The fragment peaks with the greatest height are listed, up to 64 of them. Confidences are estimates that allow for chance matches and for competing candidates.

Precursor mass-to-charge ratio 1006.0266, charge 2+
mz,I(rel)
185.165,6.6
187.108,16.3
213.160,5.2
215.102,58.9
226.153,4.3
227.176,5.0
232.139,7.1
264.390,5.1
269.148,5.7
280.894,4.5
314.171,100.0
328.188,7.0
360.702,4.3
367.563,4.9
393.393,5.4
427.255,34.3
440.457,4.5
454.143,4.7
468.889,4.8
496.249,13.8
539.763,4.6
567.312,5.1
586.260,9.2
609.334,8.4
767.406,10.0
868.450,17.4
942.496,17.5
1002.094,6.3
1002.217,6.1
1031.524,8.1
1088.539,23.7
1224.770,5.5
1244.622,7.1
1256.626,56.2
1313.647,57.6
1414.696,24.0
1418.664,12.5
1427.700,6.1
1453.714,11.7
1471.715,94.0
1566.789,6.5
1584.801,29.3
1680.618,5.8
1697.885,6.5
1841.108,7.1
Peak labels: 185.17 int. VI-CO, 187.11 a(2), 213.16 int. VI, 215.10 b(2), 227.18 int. II, 232.14 y(2), 314.17 b(3), 427.26 b(4), 496.25 y(4), 609.33 y(5), 767.41 y(7), 868.45 y(8), 1031.52 y(9), 1088.54 y(10), 1256.63 y(12), 1313.65 y(13), 1414.70 y(14), 1453.71 y(15)-H2O, 1471.72 y(15), 1566.79 y(16)-H2O, 1584.80 y(16), 1697.89 y(17)
Match: DVVIIGTGPAGYTSAIYTGR (confidence 99%)
PTMs: none; Formula: C90H143N23O29; Precursor mass error: -1.8 ppm; Explained intensity: 80%; Backbone bonds with an ion: 14 of 19; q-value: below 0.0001; From protein: Thioredoxin reductase (trxB, Q8KE48); Location: 7-26; Taxon: Chlorobaculum tepidum; Observed mass: 2010.039 Da

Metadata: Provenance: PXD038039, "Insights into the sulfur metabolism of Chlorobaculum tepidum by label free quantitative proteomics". The origin of the sample is Chlorobaculum tepidum TLS. Sample conditions: material: whole cell lysate; time: 20 hours post incubation. The sample was digested using trypsin. Which fragmentation method? HCD.